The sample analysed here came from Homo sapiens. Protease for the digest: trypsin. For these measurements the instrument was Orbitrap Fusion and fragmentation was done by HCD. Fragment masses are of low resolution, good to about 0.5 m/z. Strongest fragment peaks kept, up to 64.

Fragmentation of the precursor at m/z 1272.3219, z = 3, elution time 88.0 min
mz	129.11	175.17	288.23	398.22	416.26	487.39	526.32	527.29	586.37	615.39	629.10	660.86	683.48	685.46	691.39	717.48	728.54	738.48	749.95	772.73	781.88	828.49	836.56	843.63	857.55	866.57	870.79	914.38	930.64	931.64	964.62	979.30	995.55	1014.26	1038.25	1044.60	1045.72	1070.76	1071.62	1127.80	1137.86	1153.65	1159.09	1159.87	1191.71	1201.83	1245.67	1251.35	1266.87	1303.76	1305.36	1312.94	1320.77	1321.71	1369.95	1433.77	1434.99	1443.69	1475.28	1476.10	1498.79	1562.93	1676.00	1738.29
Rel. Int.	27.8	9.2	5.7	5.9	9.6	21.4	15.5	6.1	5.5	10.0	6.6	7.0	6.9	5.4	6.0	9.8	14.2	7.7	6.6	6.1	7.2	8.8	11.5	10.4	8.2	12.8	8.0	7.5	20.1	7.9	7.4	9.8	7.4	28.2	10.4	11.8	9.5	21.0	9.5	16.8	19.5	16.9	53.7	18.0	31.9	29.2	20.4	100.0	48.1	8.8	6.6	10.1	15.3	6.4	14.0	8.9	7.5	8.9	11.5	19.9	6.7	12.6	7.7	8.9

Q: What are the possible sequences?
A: IVKPNGEKPDEFESGISQALLELEM(ox)NSDLKAQLR
How sure: almost certain

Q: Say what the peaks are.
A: {"y1": 175.17, "y2": 288.23, "y3": 416.26, "y4": 487.39, "y5": 615.39, "y11(2+)": 660.86, "y12(2+)": 717.48, "y6": 728.54, "b7": 738.48, "y13(2+)": 781.88, "y7": 843.63, "b8": 866.57, "y8": 930.64, "y8 M+1": 931.64, "b19(2+)": 1014.26, "y18(2+)": 1038.25, "y9": 1044.60, "y9 M+1": 1045.72, "b20(2+)": 1070.76, "y31(3+)": 1159.09, "y10": 1191.71, "y32(3+)": 1201.83, "y11-NH3 or b24-H2O(2+)": 1303.76, "b24(2+)": 1312.94, "y11": 1320.77, "y11 M+1": 1321.71, "y12": 1433.77, "b26(2+)": 1443.69, "y26(2+)": 1475.28, "y13": 1562.93, "y14": 1676.00, "y31(2+)": 1738.29}

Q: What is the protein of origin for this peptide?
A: Small ribosomal subunit protein eS7 (RPS7, P62081), residues 8 to 41.

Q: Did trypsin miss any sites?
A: Yes; the enzyme missed 1, after K30.

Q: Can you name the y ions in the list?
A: y1, y2, y3, y4, y5, y6, y7, y8, y9, y10, y11, y12, y13, y14, y18, y26, y31 and y32.